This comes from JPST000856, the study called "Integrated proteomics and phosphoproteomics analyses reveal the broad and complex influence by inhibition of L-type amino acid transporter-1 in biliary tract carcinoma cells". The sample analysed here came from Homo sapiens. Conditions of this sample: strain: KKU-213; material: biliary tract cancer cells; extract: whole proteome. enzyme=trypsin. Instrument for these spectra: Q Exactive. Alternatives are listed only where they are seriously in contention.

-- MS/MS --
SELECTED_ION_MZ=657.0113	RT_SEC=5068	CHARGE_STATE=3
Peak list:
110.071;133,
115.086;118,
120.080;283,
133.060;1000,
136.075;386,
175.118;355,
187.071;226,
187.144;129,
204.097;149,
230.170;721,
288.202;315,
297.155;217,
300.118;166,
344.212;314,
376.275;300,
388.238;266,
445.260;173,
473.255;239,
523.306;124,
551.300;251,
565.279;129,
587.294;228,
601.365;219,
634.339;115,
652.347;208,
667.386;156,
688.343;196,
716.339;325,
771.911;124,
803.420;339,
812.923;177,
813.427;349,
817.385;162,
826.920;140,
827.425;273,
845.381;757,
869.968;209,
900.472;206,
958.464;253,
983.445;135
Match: (tmt)-NENEEILERPAQLAN
Confidence: near certain, 99%
Modified residues: a TMT 6/10/11-plex tag on the N-terminus
Elemental formula: C80[13C]4H138N23[15N]O30
Precursor mass error: +0.3 ppm
Explained intensity: 51%
Bonds covered: 9 of 14
Protein: LIM domain and actin-binding protein 1 (LIMA1, Q9UHB6)
Location: 469-483
Protein's organism: Homo sapiens
Observed mass: 1968.012 Da
Specificity: one end was not made by the enzyme
Stretches of unproven order: L7-Q12
Identified fragments:
y1 133.060
y2-17 187.071
y2 204.097
tag ion 230.170
int(PAQ) 297.155
b1 344.212
a2 445.260
b2 473.255
b3 587.294
a4 688.343
b4 716.339
a5 817.385
b12(2+) 826.920
b12(2+)+i 827.425
b5 845.381
b6 958.464